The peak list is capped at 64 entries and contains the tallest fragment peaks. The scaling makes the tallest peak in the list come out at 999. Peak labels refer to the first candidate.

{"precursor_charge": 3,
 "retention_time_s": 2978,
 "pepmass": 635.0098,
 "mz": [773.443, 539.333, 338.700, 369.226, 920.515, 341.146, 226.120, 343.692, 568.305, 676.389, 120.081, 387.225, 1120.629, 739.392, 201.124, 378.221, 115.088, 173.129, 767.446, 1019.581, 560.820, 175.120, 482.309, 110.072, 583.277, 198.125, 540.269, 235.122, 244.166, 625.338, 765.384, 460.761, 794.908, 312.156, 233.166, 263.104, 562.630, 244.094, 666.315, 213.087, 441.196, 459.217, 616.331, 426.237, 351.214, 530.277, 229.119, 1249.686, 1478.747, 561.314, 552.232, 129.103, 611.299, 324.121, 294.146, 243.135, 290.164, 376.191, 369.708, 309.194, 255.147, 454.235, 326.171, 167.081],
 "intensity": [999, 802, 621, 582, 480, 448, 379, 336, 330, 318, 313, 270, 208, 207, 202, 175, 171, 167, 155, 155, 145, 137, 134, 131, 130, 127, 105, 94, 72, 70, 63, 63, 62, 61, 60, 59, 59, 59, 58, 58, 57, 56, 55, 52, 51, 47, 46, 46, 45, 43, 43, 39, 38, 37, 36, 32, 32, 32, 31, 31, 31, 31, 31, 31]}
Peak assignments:
mz,ion
175.120,y1
369.226,y3
482.309,y4
539.333,y5
676.389,y6
338.700,y6²⁺
773.443,y7
387.225,y7²⁺
920.515,y8
460.761,y8²⁺
1019.581,y9
1120.629,y10
560.820,y10²⁺
1249.686,y11
625.338,y11²⁺
739.392,y13²⁺
568.305,y15³⁺
201.124,b2
426.237,b4
255.147,y2-NH3
351.214,y3-H2O
616.331,y11-H2O²⁺
794.908,y14-NH3²⁺
765.384,b7-H2O
173.129,a2
198.125,internal-PQ-CO
226.120,internal-PQ
229.119,internal-DL
235.122,internal-PH
243.135,internal-LE
244.094,internal-QD
341.146,internal-PQD
454.235,internal-PQDL
583.277,internal-PQDLE
110.072,immonium H
120.081,immonium F
Assignment: ISPQDLETVFPHGLPPR, probability 0.99
Modified residues: none | Calculated monoisotopic mass: 1901.9999 Da | Error: +4.0 ppm | Precursor neutral mass: 1902.008 Da | Order not shown by the fragments: I1-S2, P3-Q4, D5-L6

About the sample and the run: The sample is from Homo sapiens. Fragment ions were generated by HCD.